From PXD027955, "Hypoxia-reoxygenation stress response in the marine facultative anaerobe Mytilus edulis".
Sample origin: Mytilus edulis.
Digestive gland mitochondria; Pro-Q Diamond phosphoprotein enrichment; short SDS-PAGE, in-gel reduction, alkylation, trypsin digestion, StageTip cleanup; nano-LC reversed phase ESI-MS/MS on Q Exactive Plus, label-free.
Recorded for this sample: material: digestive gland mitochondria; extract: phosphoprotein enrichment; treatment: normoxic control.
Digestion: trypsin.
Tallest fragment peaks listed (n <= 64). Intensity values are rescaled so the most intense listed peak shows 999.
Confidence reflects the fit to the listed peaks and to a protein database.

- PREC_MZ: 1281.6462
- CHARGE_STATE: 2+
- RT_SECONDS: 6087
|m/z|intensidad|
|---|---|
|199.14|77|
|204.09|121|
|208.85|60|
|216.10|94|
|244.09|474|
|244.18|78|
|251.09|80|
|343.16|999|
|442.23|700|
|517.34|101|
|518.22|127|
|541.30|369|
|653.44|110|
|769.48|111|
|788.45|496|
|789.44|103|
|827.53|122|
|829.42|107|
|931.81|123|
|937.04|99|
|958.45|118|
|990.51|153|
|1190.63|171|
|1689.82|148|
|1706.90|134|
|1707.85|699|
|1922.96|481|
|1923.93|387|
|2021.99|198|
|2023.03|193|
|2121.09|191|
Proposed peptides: {"NEVVVVNTPSFADSISDGDVKLEK": "probable, 90%"}
Calculated mass: 2561.2861 Da | Share of listed intensity explained: 74% | Bonds covered: 10 of 23 | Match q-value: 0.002 | Measured neutral mass: 2561.278 Da | Termini: one end was not made by the enzyme | Residues whose order the peaks leave open: N1-E2, N7-T8, P9-D13, S14-I15, S16-D17, G18-V20, K21-K24
Matched peaks:
- 199.14: int(VV)
- 216.10: a2
- 244.09: b2
- 343.16: b3
- 442.23: b4
- 517.34: y4
- 518.22: int(PSFAD)
- 541.30: b5
- 788.45: y7
- 990.51: y9
- 1190.63: y11
- 1689.82: y16-H2O
- 1707.85: y16
- 1922.96: y18
- 2021.99: y19
- 2121.09: y20